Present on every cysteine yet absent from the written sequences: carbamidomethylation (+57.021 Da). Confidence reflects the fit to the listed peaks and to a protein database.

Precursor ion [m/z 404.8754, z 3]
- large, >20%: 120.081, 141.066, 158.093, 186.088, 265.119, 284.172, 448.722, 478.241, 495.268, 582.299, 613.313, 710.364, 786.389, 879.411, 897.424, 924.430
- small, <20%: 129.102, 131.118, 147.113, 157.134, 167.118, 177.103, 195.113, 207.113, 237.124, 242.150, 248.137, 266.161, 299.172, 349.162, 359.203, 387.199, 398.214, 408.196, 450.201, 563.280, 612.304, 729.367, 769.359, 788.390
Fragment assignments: y1 = 147.113, y2 = 284.172, y3 = 398.214, y4 = 495.268, y4 2+ = 248.137, y5 = 582.299, y6 = 729.367, y7 = 786.389, b2 = 186.088, b3 = 299.172, y1-H2O = 129.102, y2-H2O = 266.161, y4-NH3 = 478.241, y7-NH3 = 769.359, y8-NH3 = 897.424, y8-H2O 2+ = 448.722, b6-H2O = 613.313, a2 = 158.093, int(LQ) = 242.150, int(PNH) = 349.162, imm. F = 120.081
Suggested sequence: NALQGFSPNHK [secure, 99%]
Modifications: none

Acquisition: Organisms in this study: Spodoptera frugiperda and Trichoplusia ni. Sample conditions: strain: High Five; material: cells; extract: tryptic peptides, high pH reversed-phase prefractionated; method: MaxQuant Andromeda peak list, HCD FTMS. Cleavage enzyme: trypsin. The peak lists were processed by MaxQuant, which moves fragments of known charge to their 1+ m/z.